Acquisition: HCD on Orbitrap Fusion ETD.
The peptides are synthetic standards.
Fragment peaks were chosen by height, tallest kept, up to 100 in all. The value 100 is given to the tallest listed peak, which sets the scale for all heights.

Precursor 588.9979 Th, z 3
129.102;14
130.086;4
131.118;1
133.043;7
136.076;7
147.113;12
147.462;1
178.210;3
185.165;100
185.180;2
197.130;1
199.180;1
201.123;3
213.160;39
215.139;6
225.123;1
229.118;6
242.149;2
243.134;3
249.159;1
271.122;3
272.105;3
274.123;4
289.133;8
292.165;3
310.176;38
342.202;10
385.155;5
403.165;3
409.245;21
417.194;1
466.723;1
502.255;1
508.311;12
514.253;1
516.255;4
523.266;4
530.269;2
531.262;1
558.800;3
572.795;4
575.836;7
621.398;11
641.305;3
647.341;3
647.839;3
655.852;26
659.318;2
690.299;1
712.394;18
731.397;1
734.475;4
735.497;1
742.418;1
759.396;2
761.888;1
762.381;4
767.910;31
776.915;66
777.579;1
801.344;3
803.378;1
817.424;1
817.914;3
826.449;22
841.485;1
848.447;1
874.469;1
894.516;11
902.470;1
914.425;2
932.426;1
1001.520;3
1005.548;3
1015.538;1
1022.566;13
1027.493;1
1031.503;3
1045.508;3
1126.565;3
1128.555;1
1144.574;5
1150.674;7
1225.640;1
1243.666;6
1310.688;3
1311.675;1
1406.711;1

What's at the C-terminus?
That is lysine (K).

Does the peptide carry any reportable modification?
Yes, it bears carbamidomethylation on C5 and carbamidomethylation on C8.

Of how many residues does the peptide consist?
14 residues in total.

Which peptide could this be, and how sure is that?
LVELC[+57.0215]KQC[+57.0215]LLVVYK (99%)

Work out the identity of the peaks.
129.102: y1-H2O; 130.086: y1-NH3; 133.043: imm C(cam); 136.076: imm Y; 147.113: y1; 185.165: a2; 201.123: int(VE-CO); 213.160: b2; 215.139: int(EL-CO); 225.123: int(EL-H2O); 229.118: int(VE); 243.134: int(EL); 274.123: int(LC[+57.0215]); 289.133: int(C[+57.0215]K); 292.165: y2-H2O; 310.176: y2; 342.202: b3; 385.155: int(ELC[+57.0215]-H2O); 403.165: int(ELC[+57.0215]); 409.245: y3; 417.194: int(C[+57.0215]KQ); 508.311: y4; 516.255: b8(2+); 530.269: int(LC[+57.0215]KQ); 531.262: int(ELC[+57.0215]K); 572.795: b9(2+); 575.836: y9(2+); 621.398: y5; 647.341: y10-NH3(2+); 647.839: y10-NH3(2+)+i; 655.852: y10(2+); 712.394: y11(2+); 734.475: y6; 767.910: y12-H2O(2+); 776.915: y12(2+); 826.449: y13(2+); 894.516: y7; 1005.548: y8-NH3; 1022.566: y8; 1031.503: b8; 1126.565: b9-H2O; 1150.674: y9; 1310.688: y10; 1311.675: y10+i

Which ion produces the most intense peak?
The signal at m/z 185.165 corresponds to a2, namely the first 2 residues (LV), charge 1+, minus CO.

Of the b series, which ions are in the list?
b2, b3, b8 and b9.

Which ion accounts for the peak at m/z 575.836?
Peak m/z 575.836 -> y9(2+): the last 9 residues (KQCLLVVYK), charge 2+.

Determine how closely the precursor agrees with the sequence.
The error is +2.3 ppm, given a calculated m/z of 588.9965.